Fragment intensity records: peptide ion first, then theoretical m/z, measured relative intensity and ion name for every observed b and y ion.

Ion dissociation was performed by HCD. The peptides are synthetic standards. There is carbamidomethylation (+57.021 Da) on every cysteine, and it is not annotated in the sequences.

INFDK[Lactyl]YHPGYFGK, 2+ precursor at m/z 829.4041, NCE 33
147.113  8 (y1)
204.134  19 (y2)
228.134  35 (b2)
351.203  21 (y3)
375.203  3 (b3)
403.203  1 (y7++)
427.208  1 (b6++)
484.735  1 (y8++)
490.230  5 (b4)
514.266  7 (y4)
571.287  12 (y5)
584.793  5 (y9++)
642.306  6 (y10++)
668.340  100 (y6)
690.346  4 (b5)
715.841  12 (y11++)
756.351  1 (b12++)
772.862  10 (y12++)
805.399  22 (y7)
853.409  4 (b6)
968.462  18 (y8)
990.468  9 (b7)
1087.521  1 (b8)
1144.542  1 (b9)
1168.579  15 (y9)
1283.605  23 (y10)
1307.605  3 (b10)
1430.674  20 (y11)
1454.674  2 (b11)
1511.695  1 (b12)
1544.717  5 (y12)

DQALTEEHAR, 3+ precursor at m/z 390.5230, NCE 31
175.119  31 (y1)
192.111  7 (y3++)
244.093  63 (b2)
246.156  21 (y2)
256.632  8 (y4++)
315.130  13 (b3)
321.154  23 (y5++)
371.678  100 (y6++)
383.215  32 (y3)
428.214  42 (b4)
428.220  42 (y7++)
462.707  1 (b8++)
463.738  33 (y8++)
512.258  44 (y4)
529.262  1 (b5)
641.300  47 (y5)
658.304  1 (b6)
742.348  89 (y6)
855.432  2 (y7)
926.469  1 (y8)

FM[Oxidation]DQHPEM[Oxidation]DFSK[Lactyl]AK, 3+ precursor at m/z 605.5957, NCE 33
147.113  49 (y1)
218.150  42 (y2)
295.111  22 (b2)
338.131  5 (b5++)
410.138  15 (b3)
418.266  22 (y3)
451.179  6 (b7++)
505.298  49 (y4)
538.197  10 (b4)
570.766  72 (y9++)
582.210  9 (b9++)
639.295  23 (y10++)
652.366  44 (y5)
675.255  22 (b5)
703.324  11 (y11++)
760.838  49 (y12++)
767.393  40 (y6)
834.356  41 (y13++)
901.351  5 (b7)
914.429  26 (y7)
1043.471  18 (y8)
1140.524  100 (y9)
1163.413  6 (b9)
1277.583  6 (y10)

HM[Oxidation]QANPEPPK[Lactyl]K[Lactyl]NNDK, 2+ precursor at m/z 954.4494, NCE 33
285.102  17 (b2)
490.226  13 (y4)
598.240  32 (b5)
824.336  26 (b7)
1084.563  100 (y8)
1310.659  36 (y10)

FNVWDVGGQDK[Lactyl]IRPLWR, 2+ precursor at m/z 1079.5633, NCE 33
175.119  31 (y1)
262.119  58 (b2)
361.187  16 (b3)
547.266  2 (b4)
571.335  34 (y4)
578.335  3 (y8++)
642.365  2 (y9++)
662.293  7 (b5)
670.875  2 (y10++)
699.386  8 (y11++)
716.349  2 (b12++)
727.436  3 (y5)
748.920  100 (y12++)
761.362  2 (b6)
806.434  6 (y13++)
899.468  6 (b15++)
899.473  6 (y14++)
949.008  4 (y15++)
1006.029  3 (y16++)
1040.636  16 (y7)
1118.490  2 (b10)
1340.743  3 (y10)
1397.765  4 (y11)
1587.791  6 (b13)
1611.860  2 (y13)
1984.008  4 (b16)

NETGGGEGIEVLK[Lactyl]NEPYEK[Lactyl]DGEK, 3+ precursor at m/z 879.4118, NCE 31
147.113  20 (y1)
167.092  4 (y3++)
244.093  54 (b2)
276.155  9 (y2)
333.177  23 (y3)
345.140  11 (b3)
448.204  26 (y4)
459.183  13 (b5)
470.717  4 (y7++)
516.205  4 (b6)
519.243  37 (y8++)
640.786  2 (y10++)
645.247  8 (b7)
648.320  19 (y5)
678.836  3 (b13++)
702.269  14 (b8)
740.844  2 (y11++)
777.362  21 (y6)
797.386  2 (y12++)
800.378  9 (b15++)
815.353  11 (b9)
848.905  1 (b16++)
940.426  13 (y7)
944.396  27 (b10)
994.958  1 (b18++)
1037.479  100 (y8)
1043.464  23 (b11)
1152.529  2 (b20++)
1156.548  12 (b12)
1166.521  8 (y9)
1245.561  2 (b22++)
1280.564  34 (y10)
1356.664  3 (b13)
1470.707  1 (b14)
1480.680  12 (y11)
1593.764  1 (y12)
1692.833  1 (y13)
1821.875  1 (y14)

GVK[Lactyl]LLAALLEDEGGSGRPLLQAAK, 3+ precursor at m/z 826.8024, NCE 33
147.113  21 (y1)
157.097  16 (b2)
218.150  18 (y2)
289.187  9 (y3)
357.213  100 (b3)
417.246  8 (y4)
470.297  14 (b4)
530.330  6 (y5)
577.836  8 (y12++)
642.357  9 (y13++)
654.419  9 (b6)
725.456  5 (b7)
740.466  8 (y7)
764.392  18 (y15++)
820.934  33 (y16++)
877.476  19 (y17++)
912.994  27 (y18++)
948.513  54 (y19++)
1005.055  39 (y20++)
1061.597  27 (y21++)
1154.664  21 (y12)
1161.655  8 (y22++)
1283.707  9 (y13)
1398.734  25 (y14)
1527.776  21 (y15)
1640.860  8 (y16)